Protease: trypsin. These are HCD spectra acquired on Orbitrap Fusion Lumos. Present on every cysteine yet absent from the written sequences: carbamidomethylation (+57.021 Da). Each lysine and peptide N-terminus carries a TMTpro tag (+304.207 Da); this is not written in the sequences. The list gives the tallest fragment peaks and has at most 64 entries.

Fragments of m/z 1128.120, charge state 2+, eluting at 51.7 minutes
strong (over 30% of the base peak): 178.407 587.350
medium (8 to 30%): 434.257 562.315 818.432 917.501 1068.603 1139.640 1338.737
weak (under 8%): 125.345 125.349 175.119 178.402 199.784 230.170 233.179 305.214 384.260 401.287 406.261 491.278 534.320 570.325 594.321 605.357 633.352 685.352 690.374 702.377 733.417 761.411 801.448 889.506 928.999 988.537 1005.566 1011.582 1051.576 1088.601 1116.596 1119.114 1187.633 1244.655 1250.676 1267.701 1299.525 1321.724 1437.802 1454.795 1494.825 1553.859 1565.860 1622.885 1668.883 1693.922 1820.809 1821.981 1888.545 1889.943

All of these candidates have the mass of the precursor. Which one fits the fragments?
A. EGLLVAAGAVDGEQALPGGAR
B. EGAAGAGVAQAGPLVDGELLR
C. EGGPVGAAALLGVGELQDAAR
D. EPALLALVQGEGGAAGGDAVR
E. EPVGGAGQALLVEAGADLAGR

B, namely EGAAGAGVAQAGPLVDGELLR.

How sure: confident, 99%
Matched peaks: 175.119 -> y1 +R; 401.287 -> y3 +LL; 587.350 -> y5 +GE; 702.377 -> y6 +D; 801.448 -> y7 +V; 1011.582 -> y9 +PL; 1068.603 -> y10 +G; 1139.640 -> y11 +A; 570.325 -> y11 2+; 1267.701 -> y12 +Q; 1338.737 -> y13 +A; 1437.802 -> y14 +V; 1494.825 -> y15 +G; 1565.860 -> y16 +A; 1622.885 -> y17 +G; 1693.922 -> y18 +A; 1821.981 -> y20 +GA; 434.257 -> b1 +E; 491.278 -> b2 +G; 562.315 -> b3 +A; 633.352 -> b4 +A; 690.374 -> b5 +G; 761.411 -> b6 +A; 818.432 -> b7 +G; 917.501 -> b8 +V; 988.537 -> b9 +A; 1116.596 -> b10 +Q; 1187.633 -> b11 +A; 1244.655 -> b12 +G; 1454.795 -> b14 +PL; 1553.859 -> b15 +V; 1668.883 -> b16 +D; 384.260 -> y3-NH3; 685.352 -> y6-NH3; 1051.576 -> y10-NH3; 1250.676 -> y12-NH3; 406.261 -> a1; 534.320 -> a3; 605.357 -> a4; 733.417 -> a6; 889.506 -> a8; 1088.601 -> a10; 1119.114 -> precursor-H2O 2+; 305.214 -> intact tag